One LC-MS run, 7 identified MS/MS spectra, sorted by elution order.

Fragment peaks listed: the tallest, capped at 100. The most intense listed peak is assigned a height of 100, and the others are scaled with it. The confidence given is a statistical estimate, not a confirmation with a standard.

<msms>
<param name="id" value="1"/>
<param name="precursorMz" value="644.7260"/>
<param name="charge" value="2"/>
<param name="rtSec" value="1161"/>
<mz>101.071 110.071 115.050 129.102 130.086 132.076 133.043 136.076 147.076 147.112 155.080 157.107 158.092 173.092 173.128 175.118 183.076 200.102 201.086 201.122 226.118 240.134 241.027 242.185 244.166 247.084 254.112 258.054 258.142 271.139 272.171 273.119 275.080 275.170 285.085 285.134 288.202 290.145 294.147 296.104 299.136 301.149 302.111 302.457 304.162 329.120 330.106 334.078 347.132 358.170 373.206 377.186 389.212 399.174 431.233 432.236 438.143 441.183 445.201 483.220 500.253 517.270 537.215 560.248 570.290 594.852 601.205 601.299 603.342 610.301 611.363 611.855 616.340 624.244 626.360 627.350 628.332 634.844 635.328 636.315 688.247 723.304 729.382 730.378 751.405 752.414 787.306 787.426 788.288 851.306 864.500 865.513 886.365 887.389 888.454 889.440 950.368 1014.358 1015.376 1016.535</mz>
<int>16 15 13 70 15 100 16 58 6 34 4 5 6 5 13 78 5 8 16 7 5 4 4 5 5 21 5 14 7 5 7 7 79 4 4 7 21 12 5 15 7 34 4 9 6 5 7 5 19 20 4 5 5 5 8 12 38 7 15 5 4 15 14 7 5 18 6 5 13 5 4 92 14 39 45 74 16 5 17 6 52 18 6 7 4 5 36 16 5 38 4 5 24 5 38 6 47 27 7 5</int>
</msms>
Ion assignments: {"y1 +K": 147.112, "y2 +M(+15.99)": 294.147, "y3 +M(+15.99)": 441.183, "y6 +YSC(+57.02)": 851.306, "b2 +NC(+57.02)": 275.080, "b3 +Y": 438.143, "b4 +Y": 601.205, "y1-H2O": 129.102, "y1-NH3": 130.086, "y3-CH4SO": 377.186, "y4-CH4SO": 537.215, "y5-CH4SO": 624.244, "y6-CH4SO": 787.306, "y7-CH4SO": 950.368, "b2-NH3": 258.054, "a2": 247.084, "imm. C(cam)": 133.043, "imm. Y": 136.076}
Sequence: NC(+57.02)YYSC(+57.02)M(+15.99)M(+15.99)K, 99%
Chemical formula: C51H77N13O18S4; Bond coverage: 6 of 8; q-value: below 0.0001; Protein match: Putative odorant binding protein 9 (OBP09, G8B1L4); Residues the ladder does not order: N1-C2, S5-C6
Apparently also in the isolation window: EAAQTGNVQVDR, 2+, precursor 644.32. Ions: y1 175.118, b2 201.086, y2 290.145, y3 389.212, y4 517.270, y5 616.340, y6 730.378, y8 888.454

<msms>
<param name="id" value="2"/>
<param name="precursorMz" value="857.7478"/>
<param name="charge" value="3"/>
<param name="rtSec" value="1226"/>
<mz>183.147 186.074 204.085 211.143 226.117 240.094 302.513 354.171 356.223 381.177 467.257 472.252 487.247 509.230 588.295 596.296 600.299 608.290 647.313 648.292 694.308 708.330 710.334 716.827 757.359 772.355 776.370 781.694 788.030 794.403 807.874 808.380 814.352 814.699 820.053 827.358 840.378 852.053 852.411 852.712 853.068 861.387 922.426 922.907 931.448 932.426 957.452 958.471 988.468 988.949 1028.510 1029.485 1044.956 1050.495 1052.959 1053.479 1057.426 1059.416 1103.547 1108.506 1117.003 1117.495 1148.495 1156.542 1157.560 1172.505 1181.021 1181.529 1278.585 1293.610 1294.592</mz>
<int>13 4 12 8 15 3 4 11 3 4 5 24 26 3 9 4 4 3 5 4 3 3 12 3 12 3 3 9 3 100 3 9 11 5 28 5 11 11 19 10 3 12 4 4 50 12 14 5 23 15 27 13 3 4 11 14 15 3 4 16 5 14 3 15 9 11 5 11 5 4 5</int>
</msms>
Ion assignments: {"y4": 472.252, "y5 +Q": 600.299, "y8 +TQQ": 957.452, "y9 +A": 1028.510, "y10 +Q": 1156.542, "y11 +H": 1293.610, "y11 2+": 647.313, "y16 2+": 931.448, "y17 2+ +N": 988.468, "y18 2+ +E": 1052.959, "y19 2+ +Q": 1117.003, "y20 2+ +Q": 1181.021, "b2 +LP": 211.143, "b4 +QQ": 467.257, "b5 +E": 596.296, "b6 +N": 710.334, "b11": 1278.585, "b12 2+ +H": 708.330, "b13 2+ +Q": 772.355, "b14 2+ +A": 807.874, "b16 2+ +TQ": 922.426, "b18 2+ +QQ": 1050.495, "y16-NH3 2+": 922.907, "y19-NH3 2+": 1108.506, "y20-NH3 2+": 1172.505, "a2": 183.147, "precursor-NH3 3+": 852.053, "internal PQQ": 354.171, "internal PQQENP": 694.308, "y20 2+ iso1": 1181.529}
Sequence: LPQQENPTNQQHQATQQQPAER, 98%
Chemical formula: C105H167N37O39; Bond coverage: 12 of 21; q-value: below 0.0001; Residues the ladder does not order: L1-P2, P7-Q11, T15-Q16, P19-R22

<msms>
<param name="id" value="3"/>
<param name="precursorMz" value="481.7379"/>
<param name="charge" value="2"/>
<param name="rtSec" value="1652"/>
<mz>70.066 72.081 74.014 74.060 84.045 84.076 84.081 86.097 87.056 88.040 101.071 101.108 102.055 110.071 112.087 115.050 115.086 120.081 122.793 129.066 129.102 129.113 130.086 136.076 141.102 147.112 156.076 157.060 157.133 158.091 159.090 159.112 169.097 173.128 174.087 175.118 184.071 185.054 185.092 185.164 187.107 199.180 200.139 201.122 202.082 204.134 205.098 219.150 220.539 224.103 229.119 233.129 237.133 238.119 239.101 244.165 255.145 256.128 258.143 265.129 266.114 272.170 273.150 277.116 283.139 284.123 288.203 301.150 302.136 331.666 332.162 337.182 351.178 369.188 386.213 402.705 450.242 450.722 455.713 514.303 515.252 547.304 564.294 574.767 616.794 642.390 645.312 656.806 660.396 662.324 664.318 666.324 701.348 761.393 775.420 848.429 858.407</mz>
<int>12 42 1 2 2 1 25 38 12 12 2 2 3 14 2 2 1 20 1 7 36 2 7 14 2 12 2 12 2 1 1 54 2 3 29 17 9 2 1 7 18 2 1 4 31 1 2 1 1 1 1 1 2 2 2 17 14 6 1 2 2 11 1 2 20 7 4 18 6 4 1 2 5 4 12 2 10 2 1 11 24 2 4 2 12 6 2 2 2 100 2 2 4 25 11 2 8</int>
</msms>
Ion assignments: {"y1 +R": 175.118, "y2 +P": 272.170, "y3 +N": 386.213, "y4 +E": 515.252, "y5 +F": 662.324, "y5 2+": 331.666, "y6 +V": 761.393, "y7 +S": 848.429, "b2 +NS": 202.082, "b3 +V": 301.150, "y1-NH3": 158.091, "y2-NH3": 255.145, "y3-NH3": 369.188, "b2-H2O": 184.071, "b2-NH3": 185.054, "b3-H2O": 283.139, "b3-NH3": 284.123, "a1": 87.056, "a2": 174.087, "internal FE": 277.116, "imm. P": 70.066, "imm. V": 72.081, "imm. E-H2O": 84.045, "imm. E": 102.055, "imm. R-NH3": 112.087, "imm. F": 120.081, "imm. R": 129.113}
Sequence: NSVFENPR, 99%
Chemical formula: C41H63N13O14; Bond coverage: 7 of 7; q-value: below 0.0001; Residues the ladder does not order: none
Apparently also in the isolation window: SVDITTTPK, 2+, precursor 481.26. Ions: y1 147.112, b2 187.107, y2 244.165, b3 302.136, y5 547.304, y6 660.396, y7 775.420

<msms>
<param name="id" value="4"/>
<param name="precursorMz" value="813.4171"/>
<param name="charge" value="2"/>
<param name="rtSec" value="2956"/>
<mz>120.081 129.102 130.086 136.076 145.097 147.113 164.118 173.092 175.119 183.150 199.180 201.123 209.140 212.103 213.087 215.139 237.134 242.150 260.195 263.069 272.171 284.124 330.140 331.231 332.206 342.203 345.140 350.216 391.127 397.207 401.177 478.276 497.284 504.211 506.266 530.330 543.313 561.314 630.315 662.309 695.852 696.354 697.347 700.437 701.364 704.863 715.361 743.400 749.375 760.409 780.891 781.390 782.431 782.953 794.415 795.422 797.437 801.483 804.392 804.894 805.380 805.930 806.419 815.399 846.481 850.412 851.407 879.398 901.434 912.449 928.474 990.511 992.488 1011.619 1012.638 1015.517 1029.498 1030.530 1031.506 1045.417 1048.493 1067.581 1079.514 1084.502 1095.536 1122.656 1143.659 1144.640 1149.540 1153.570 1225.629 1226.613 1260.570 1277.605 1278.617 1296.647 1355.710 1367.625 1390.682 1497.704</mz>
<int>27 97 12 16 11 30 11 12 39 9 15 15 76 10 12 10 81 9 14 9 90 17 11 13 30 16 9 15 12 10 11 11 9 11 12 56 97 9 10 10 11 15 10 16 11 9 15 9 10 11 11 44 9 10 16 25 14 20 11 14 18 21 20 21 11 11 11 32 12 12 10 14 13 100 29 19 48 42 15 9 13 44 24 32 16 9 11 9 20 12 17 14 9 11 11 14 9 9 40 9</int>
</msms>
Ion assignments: {"y1 +R": 175.119, "y2 +P": 272.171, "y6": 630.315, "y7 +I": 743.400, "y10 +PNL": 1067.581, "b3 +NSQ": 330.140, "b4 +A": 401.177, "precursor-NH3 2+": 804.894}
Sequence: NSQASAPNLIAATDPR, 90%
Chemical formula: C67H112N22O25; Bond coverage: 7 of 15; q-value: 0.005; Protein match: Nodal modulator 1 (100118729, A0A7M7H8G7); Residues the ladder does not order: N1-Q3, S5-A6, P7-L9, A11-D14
Apparently also in the isolation window: HVLQTFADGDPDALK, 2+, precursor 813.91. Ions: y1 147.113, b2 237.134, y2 260.195, y3 331.231, b3 350.216, b4 478.276, y5 543.313, y7 715.361, b8 912.449, y10 1048.493, b10 1084.502, y11 1149.540, y12 1277.605, b13 1367.625, y13 1390.682

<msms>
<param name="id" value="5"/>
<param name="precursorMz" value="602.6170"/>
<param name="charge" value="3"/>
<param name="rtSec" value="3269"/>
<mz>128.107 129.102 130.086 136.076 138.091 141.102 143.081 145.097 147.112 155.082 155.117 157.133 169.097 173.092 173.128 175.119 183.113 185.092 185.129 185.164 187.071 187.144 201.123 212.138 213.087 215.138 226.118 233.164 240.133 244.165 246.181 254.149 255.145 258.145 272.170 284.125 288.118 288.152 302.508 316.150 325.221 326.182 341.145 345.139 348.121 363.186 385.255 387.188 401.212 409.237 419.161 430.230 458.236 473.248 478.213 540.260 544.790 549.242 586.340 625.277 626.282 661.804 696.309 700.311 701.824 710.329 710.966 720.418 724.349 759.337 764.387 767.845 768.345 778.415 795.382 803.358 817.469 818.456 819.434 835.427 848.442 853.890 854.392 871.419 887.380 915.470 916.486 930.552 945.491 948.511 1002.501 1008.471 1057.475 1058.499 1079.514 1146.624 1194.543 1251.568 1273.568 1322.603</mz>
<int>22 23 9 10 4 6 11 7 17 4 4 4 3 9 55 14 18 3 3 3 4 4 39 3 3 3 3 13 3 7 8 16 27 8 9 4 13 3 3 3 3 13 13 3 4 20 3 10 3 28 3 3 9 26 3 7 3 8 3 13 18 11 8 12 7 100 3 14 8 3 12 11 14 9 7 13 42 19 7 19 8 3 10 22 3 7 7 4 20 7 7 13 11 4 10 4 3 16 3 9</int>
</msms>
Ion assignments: {"y1 +K": 147.112, "y3 +SE": 363.186, "y4 +D": 478.213, "y5 +F": 625.277, "y6 +V": 724.349, "y7 +F": 871.419, "y8 +H": 1008.471, "y9 +A": 1079.514, "y9 2+": 540.260, "y10 +D": 1194.543, "y11 +G": 1251.568, "y11 2+": 626.282, "y12 +A": 1322.603, "y12 2+": 661.804, "y13 2+ +P": 710.329, "y14 2+ +D": 767.845, "y15 2+ +A": 803.358, "y16 2+ +T": 853.890, "b2 +VT": 201.123, "b4 +AD": 387.188, "y1-H2O": 129.102, "y1-NH3": 130.086, "y2-H2O": 258.145, "y3-H2O 2+": 173.092, "y7-NH3": 854.392, "y13-NH3 2+": 701.824, "y14-NH3 2+": 759.337, "b2-H2O": 183.113, "b3-H2O": 254.149, "a2": 173.128, "a3": 244.165, "internal PA-CO": 141.102, "internal PA": 169.097, "internal DP-CO": 185.092, "internal AD": 187.071, "internal DP": 213.087, "internal PAG": 226.118, "internal ADP": 284.125, "internal TAD": 288.118, "internal DPAG": 341.145, "internal PAGDAH": 549.242, "y14 2+ iso1": 768.345}
Sequence: VTADPAGDAHFVFDSEK, 99%
Chemical formula: C80H116N20O28; Bond coverage: 15 of 16; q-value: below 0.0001; Residues the ladder does not order: S15-E16

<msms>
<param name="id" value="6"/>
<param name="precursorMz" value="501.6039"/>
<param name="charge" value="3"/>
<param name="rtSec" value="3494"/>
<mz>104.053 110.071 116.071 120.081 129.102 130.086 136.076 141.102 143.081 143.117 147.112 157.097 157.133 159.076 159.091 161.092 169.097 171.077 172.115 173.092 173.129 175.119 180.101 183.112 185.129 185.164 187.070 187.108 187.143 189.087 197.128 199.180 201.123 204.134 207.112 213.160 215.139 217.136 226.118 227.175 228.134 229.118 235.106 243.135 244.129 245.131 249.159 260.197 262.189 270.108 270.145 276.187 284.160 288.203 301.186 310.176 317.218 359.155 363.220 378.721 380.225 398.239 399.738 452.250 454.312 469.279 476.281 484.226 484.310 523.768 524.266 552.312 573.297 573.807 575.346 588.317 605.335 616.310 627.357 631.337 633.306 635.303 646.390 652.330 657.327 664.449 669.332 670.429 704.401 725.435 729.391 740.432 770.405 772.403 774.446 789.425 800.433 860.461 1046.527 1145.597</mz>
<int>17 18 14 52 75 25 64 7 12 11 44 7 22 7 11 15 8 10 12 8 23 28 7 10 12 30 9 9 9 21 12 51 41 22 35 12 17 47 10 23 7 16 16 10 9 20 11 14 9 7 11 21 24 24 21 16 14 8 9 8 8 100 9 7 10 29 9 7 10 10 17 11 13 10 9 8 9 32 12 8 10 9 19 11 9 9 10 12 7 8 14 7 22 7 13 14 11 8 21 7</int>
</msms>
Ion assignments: {"y1 +K": 147.112, "y2 +G": 204.134, "y3 +P": 301.186, "y4 +P": 398.239, "y5 +A": 469.279, "y6 +M(+15.99)": 616.310, "y7 +I": 729.391, "y8 +A": 800.433, "b2 +ST": 189.087, "y1-H2O": 129.102, "y1-NH3": 130.086, "y2-NH3": 187.108, "y4-H2O": 380.225, "y5-NH3": 452.250, "y6-CH4SO": 552.312, "b2-H2O": 171.077, "b3-H2O": 284.160, "a2": 161.092, "internal TAA-H2O": 226.118, "internal TAA": 244.129, "internal DTAA": 359.155, "imm. M": 104.053}
Sequence: STLIDTAAIM(+15.99)APPGK selected as M+1, 90%
Chemical formula: C65H112N16O22S; Bond coverage: 9 of 14; Residues the ladder does not order: S1-T2, L3-A7

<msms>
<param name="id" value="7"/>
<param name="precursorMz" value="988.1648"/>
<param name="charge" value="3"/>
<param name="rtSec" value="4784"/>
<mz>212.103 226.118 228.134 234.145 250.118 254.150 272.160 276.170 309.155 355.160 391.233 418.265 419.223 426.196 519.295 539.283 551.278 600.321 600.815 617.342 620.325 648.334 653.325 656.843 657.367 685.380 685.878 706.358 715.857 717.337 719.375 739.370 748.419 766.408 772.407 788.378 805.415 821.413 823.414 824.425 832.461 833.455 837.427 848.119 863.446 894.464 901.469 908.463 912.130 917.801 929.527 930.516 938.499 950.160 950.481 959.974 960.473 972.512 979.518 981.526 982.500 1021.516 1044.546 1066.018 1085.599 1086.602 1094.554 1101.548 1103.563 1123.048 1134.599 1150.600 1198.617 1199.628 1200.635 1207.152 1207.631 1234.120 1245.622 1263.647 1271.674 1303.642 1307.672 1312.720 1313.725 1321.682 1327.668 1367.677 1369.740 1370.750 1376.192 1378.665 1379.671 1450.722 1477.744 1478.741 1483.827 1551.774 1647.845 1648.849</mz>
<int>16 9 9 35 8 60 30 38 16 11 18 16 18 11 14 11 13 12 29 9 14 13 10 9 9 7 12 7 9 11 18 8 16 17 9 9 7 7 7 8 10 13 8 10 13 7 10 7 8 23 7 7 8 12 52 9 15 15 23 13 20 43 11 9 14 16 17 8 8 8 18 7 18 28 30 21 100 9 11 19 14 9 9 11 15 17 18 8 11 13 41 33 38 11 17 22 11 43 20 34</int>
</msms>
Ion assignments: {"y4": 519.295, "y5 +E": 648.334, "y6 +A": 719.375, "y8 +FI": 979.518, "y9 +D": 1094.554, "y11 +LN": 1321.682, "y12 +E": 1450.722, "y13 +T": 1551.774, "y16 2+ +MHV": 959.974, "y23 2+": 1327.668, "y24 2+ +P": 1376.192, "y24 3+": 917.801, "b2 +NP": 212.103, "b3 +P": 309.155, "b8": 832.461, "b9 +P": 929.527, "b10 +D": 1044.546, "b13 2+ +MHV": 706.358, "b15 2+ +TE": 821.413, "b19 2+": 1066.018, "y24-NH3 2+": 1367.677, "y16 2+ iso1": 960.473}
Sequence: NPPPALKNPDMHVTELNDFIAEC(+57.02)LVK, 99%
Chemical formula: C131H208N34O40S2; Bond coverage: 14 of 25; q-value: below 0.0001; Residues the ladder does not order: N1-P2, P4-N8, M11-V13, L16-N17, C23-K26
Apparently also in the isolation window: GTLFKPQEALNIGLVDELASDKSDAISK, 3+, precursor 987.19. Ions: y2 234.145, b3 272.160, y4 418.265, y6 620.325, y7 748.419, y8 863.446, y9 950.481, b9 972.512, y10 1021.516, b10 1085.599, y11 1134.599, y12 1263.647, b12 1312.720, b13 1369.740, y13 1378.665, y14 1477.744, y16 1647.845

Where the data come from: Taxonomy: Nasonia vitripennis. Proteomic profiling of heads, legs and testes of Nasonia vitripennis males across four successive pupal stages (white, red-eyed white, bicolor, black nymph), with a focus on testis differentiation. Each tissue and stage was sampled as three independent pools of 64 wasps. The protein sample was treated with trypsin for digestion. The peptides were measured on Q Exactive HF.